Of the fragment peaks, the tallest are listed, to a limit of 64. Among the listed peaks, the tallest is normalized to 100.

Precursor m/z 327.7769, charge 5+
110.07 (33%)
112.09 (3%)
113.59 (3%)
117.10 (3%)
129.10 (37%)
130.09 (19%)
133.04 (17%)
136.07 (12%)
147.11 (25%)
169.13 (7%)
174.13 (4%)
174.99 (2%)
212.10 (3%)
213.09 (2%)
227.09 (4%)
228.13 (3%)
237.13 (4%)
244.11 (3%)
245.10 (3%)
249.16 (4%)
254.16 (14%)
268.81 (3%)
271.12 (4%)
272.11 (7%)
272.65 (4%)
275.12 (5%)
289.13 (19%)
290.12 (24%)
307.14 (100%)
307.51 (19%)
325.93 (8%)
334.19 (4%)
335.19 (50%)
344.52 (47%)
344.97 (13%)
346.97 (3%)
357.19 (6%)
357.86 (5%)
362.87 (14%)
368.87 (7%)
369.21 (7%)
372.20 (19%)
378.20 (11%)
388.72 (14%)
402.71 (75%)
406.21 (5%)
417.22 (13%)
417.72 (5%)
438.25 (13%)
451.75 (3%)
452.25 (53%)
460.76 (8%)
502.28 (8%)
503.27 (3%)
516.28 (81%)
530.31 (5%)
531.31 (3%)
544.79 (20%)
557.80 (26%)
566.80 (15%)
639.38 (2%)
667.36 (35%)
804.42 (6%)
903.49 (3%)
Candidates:
#1 RPYIHHVQTPVC[+57.0215]K	very high
PTMs: carbamidomethylation on C12
Molecular formula: C73H115N23O18S
Error: -1.8 ppm
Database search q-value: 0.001
Assignments: imm. H 110.07 | imm. R-NH3 112.09 | y1-H2O 129.10 | y1-NH3 130.09 | imm. C(cam) 133.04 | imm. Y 136.07 | y1 147.11 | int VQ 228.13 | b2-NH3 237.13 | b2 254.16 | b6^3 268.81 | int HH 275.12 | y2-H2O 289.13 | y2-NH3 290.12 | y2 307.14 | b5^2 334.19 | b8^3 344.52 | b9^3 378.20 | b6^2 402.71 | y3 406.21 | b3 417.22 | b7^2 452.25 | b8^2 516.28 | b4 530.31 | b9-H2O^2 557.80 | b9^2 566.80 | b5 667.36 | b6 804.42 | b7 903.49

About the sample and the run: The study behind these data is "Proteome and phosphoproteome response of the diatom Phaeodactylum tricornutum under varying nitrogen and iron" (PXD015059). The proteins underwent trypsin digestion. For these measurements the instrument was LTQ Orbitrap Velos.